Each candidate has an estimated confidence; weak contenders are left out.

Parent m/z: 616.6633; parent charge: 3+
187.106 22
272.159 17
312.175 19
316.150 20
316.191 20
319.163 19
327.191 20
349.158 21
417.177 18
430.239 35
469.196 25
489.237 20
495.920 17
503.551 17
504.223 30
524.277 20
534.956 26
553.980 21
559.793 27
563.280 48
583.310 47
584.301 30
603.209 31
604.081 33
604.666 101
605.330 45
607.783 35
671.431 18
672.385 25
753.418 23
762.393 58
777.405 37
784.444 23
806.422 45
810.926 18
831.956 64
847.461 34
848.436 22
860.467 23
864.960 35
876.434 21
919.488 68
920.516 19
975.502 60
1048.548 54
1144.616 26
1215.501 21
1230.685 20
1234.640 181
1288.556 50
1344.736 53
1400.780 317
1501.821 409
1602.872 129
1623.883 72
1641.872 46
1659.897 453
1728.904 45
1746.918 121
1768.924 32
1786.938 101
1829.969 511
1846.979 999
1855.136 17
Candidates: {"TSGTTGLPK[hydroxyisobutyryl]AATINHHR": 0.90}
PTMs: hydroxyisobutyrylation on K9 | Elemental formula: C78H130N26O26 | Monoisotopic mass: 1846.9650 Da | Precursor mass error: +1.7 ppm | Explained intensity: 36% | Bonds covered: 12 of 16 | Protein: Long-chain fatty acid transport protein 2 (Slc27a2, O35488) | Species: Mus musculus | Neutral mass: 1846.968 Da | Specificity: one end was not made by the enzyme
Assigned peaks: 272.16 is int(TGL), 312.18 is y2, 563.28 is y4, 672.39 is y11++, 777.41 is y6, 848.44 is y7, 864.96 is y16-H2O++, 919.49 is y8, 1230.69 is y10, 1400.78 is y12, 1501.82 is y13, 1602.87 is y14, 1641.87 is y15-H2O, 1659.90 is y15, 1728.90 is y16-H2O, 1746.92 is y16

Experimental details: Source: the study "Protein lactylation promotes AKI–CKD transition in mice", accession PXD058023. Source species: Mus musculus. The protease here was trypsin. Which instrument? timsTOF Pro. Peaks come from MaxQuant's processed lists, in which most multiply charged fragments are given as 1+.